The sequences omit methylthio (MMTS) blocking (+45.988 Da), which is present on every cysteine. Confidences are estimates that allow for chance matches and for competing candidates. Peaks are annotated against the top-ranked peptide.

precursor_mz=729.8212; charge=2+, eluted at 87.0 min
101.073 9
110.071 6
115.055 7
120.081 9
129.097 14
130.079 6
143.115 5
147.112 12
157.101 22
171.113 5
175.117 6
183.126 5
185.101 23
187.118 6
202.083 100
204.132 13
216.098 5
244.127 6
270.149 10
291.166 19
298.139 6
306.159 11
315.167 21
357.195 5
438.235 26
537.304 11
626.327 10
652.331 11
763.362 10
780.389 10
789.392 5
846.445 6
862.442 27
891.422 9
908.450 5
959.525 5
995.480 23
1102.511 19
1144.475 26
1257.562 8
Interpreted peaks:
y1 +K 147.11
y2 +G 204.13
y3 +S 291.17
y4 +F 438.24
y5 +V 537.30
y6 +D 652.33
y7 +Q 780.39
y8 +Q 908.45
y9 +S 995.48
y10 +C 1144.48
y11 +L 1257.56
b2 +SN 202.08
b3 +L 315.17
y7-NH3 763.36
y8-NH3 891.42
b3-NH3 298.14
internal SQ 216.10
F immonium 120.08
Suggested sequence: SNLCSQQDVFSGK
ID confidence: high
PTMs: only the fixed ones | Formula: C59H95N17O22S2 | Precursor error: -0.0 ppm | Intensity explained: 60% | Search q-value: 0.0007 | From protein: Albumin (ALB, P19121) | Organism: Gallus gallus | Termini: one end was not made by the enzyme | Residues the ladder does not order: S1-N2

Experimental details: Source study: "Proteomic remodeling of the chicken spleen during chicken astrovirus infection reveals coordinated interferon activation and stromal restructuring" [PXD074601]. The sample originates from Gallus gallus. Conditions of this sample: strain: specific-pathogen-free White Leghorn; material: spleen; time: 4 days post-infection. Proteins were proteolysed with trypsin. Data were collected on Q Exactive.